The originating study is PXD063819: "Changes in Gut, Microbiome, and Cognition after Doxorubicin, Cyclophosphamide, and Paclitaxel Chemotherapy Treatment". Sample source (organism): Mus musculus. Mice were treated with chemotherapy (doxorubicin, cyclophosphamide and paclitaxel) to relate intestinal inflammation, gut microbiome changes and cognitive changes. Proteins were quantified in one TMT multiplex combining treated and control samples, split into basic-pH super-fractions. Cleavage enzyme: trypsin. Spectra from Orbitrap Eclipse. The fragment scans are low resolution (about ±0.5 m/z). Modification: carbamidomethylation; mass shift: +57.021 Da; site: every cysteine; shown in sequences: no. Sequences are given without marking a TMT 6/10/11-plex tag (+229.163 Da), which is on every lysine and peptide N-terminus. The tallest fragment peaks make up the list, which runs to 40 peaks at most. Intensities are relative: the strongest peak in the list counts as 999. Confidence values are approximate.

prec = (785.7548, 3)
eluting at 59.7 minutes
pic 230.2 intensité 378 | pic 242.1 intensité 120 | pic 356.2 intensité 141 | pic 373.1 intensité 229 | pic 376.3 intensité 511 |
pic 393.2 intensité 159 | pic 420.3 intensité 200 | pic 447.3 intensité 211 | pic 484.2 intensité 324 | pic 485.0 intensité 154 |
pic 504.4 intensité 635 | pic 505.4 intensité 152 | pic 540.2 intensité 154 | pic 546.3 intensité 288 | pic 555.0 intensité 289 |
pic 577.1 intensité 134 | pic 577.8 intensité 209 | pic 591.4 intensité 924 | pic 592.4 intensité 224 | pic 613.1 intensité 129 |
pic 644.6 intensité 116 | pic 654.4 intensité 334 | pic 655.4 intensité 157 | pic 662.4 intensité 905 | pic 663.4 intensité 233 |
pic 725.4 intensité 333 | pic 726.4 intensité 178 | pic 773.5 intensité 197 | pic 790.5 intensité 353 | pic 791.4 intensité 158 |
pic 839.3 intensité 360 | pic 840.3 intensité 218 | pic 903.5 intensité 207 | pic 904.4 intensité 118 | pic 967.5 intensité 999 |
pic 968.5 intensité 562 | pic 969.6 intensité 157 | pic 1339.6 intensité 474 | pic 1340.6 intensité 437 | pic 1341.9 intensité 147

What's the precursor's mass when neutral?
That works out to 2354.243 Da: (m/z − 1.00728) × 3.

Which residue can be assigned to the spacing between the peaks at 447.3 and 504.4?
Measured gap 57.1 versus residue mass 57.0: a match to glycine (G).

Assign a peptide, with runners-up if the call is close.
* YFNANQWADILQASGAK, probability 0.99

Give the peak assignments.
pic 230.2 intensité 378 [unassigned] | pic 242.1 intensité 120 [unassigned] | pic 356.2 intensité 141 [unassigned] | pic 373.1 intensité 229 [unassigned] | pic 376.3 intensité 511 [y1] |
pic 393.2 intensité 159 [b1] | pic 420.3 intensité 200 [b5++] | pic 447.3 intensité 211 [y2] | pic 484.2 intensité 324 [b6++] | pic 485.0 intensité 154 [unassigned] |
pic 504.4 intensité 635 [y3] | pic 505.4 intensité 152 [y3 iso1] | pic 540.2 intensité 154 [b2] | pic 546.3 intensité 288 [unassigned] | pic 555.0 intensité 289 [unassigned] |
pic 577.1 intensité 134 [unassigned] | pic 577.8 intensité 209 [unassigned] | pic 591.4 intensité 924 [y4] | pic 592.4 intensité 224 [y4 iso1] | pic 613.1 intensité 129 [b8++] |
pic 644.6 intensité 116 [unassigned] | pic 654.4 intensité 334 [b3] | pic 655.4 intensité 157 [b3 iso1] | pic 662.4 intensité 905 [y5] | pic 663.4 intensité 233 [y5 iso1] |
pic 725.4 intensité 333 [b4] | pic 726.4 intensité 178 [b4 iso1] | pic 773.5 intensité 197 [y6-NH3] | pic 790.5 intensité 353 [y6] | pic 791.4 intensité 158 [y6 iso1] |
pic 839.3 intensité 360 [b5] | pic 840.3 intensité 218 [b5 iso1] | pic 903.5 intensité 207 [y7] | pic 904.4 intensité 118 [y7 iso1] | pic 967.5 intensité 999 [b6] |
pic 968.5 intensité 562 [b6 iso1] | pic 969.6 intensité 157 [unassigned] | pic 1339.6 intensité 474 [b9] | pic 1340.6 intensité 437 [b9 iso1] | pic 1341.9 intensité 147 [unassigned]

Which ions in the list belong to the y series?
y1, y2, y3, y4, y5, y6 and y7.